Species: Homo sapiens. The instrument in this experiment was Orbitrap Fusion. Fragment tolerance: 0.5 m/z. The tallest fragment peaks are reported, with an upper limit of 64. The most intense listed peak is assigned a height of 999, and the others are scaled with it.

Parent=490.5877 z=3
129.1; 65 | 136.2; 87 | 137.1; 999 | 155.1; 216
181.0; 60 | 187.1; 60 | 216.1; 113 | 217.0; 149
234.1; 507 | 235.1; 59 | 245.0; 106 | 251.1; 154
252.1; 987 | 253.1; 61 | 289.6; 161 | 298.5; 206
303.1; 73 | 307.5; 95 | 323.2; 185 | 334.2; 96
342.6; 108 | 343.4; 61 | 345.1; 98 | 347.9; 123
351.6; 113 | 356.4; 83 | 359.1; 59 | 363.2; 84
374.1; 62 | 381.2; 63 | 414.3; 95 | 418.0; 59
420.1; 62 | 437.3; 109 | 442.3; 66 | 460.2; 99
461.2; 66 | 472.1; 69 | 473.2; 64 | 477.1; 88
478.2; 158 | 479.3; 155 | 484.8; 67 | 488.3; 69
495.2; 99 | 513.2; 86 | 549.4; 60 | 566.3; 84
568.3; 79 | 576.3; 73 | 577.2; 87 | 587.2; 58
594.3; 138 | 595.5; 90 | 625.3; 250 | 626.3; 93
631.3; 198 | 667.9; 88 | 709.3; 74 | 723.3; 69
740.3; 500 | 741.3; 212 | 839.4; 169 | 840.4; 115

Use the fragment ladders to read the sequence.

The precursor sits at m/z 490.5877 with charge 3+, so the neutral mass is 1468.741 Da.

y series (read from the C-terminus; start 19.018, water plus a proton):
y 155.1: +136.1 = a gap that this step does not resolve
y 323.2: +168.1 = a gap that could be A + P
y 437.3: +114.1 = N
y 568.3: +131.0 = M
y 625.3: +57.0 = G
y 740.3: +115.0 = D
y 839.4: +99.1 = V
Step from the last y ion to MH+: 630.3 = a gap that this step does not resolve

b ladder, read from the N-terminal end, beginning with a proton (1.007):
b 381.2: +380.2 = a gap that this step does not resolve
b 495.2: +114.0 = N
b 631.3: +136.1 = a gap that this step does not resolve

So far the sequence reads <380.2>N<136.1>VDGMN<168.1><136.1>, with masses in place of the unread parts.

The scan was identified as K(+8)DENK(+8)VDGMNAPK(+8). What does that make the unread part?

380.2 Da is K(+8)DE, whose residues add up to 380.179.
136.1 Da is K(+8), whose residues add up to 136.109.
168.1 Da is AP, whose residues add up to 168.090.
136.1 Da is K(+8), whose residues add up to 136.109.
Total: 1468.741 Da calculated, 1468.741 Da from the precursor.

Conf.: 99%
Fragment matches: 137.1 [y1-H2O], 155.1 [y1], 234.1 [y2-H2O or b2-H2O], 252.1 [y2 or b2], 323.2 [y3], 363.2 [b3-H2O], 381.2 [b3], 414.3 [b7-H2O++], 437.3 [y4], 478.2 [b4-NH3], 488.3 [y9++], 495.2 [b4], 568.3 [y5], 625.3 [y6], 626.3 [y6 isotope], 631.3 [b5], 723.3 [y7-NH3], 740.3 [y7], 741.3 [y7 isotope], 839.4 [y8], 840.4 [y8 isotope]